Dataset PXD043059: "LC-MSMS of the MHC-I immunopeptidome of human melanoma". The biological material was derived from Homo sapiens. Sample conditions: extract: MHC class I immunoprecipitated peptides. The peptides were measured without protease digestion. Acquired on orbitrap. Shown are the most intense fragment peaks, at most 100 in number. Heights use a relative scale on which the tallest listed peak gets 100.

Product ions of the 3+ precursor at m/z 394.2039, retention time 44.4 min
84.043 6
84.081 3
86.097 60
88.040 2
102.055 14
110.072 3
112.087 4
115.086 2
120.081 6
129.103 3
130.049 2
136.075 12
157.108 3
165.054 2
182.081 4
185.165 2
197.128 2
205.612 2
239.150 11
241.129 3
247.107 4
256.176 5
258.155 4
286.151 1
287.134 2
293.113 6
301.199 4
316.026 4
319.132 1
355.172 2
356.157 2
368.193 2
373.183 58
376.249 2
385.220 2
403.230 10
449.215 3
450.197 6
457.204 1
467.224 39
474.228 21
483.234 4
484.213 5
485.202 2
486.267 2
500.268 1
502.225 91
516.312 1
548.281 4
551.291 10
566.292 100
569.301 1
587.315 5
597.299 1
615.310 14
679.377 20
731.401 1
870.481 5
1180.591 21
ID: RTDELVREY (secure)
Calculated mass: 1179.5884 Da; Explained intensity: 84%; Precursor neutral mass: 1179.590 Da; Order not fixed by the main ion series: R1-T2
Marked peaks:
* 86.097 = L/I immonium
* 88.040 = D immonium
* 102.055 = E immonium
* 112.087 = R-NH3 immonium
* 136.075 = Y immonium
* 182.081 = y(1)+
* 241.129 = b(2)-NH3+
* 256.176 = internal VR
* 258.155 = b(2)+
* 286.151 = internal RE
* 293.113 = y(2)-H2O+
* 355.172 = b(3)-H2O+
* 356.157 = b(3)-NH3+
* 373.183 = b(3)+
* 385.220 = internal VRE
* 449.215 = y(3)-H2O+
* 450.197 = y(3)-NH3+
* 467.224 = y(3)+
* 474.228 = a(4)+
* 484.213 = b(4)-H2O+
* 485.202 = b(4)-NH3+
* 500.268 = b(8)++
* 502.225 = b(4)+
* 548.281 = y(4)-H2O+
* 566.292 = y(4)+
* 587.315 = a(5)+
* 597.299 = b(5)-H2O+
* 615.310 = b(5)+
* 679.377 = y(5)+
* 870.481 = b(7)+
* 1180.591 = precursor+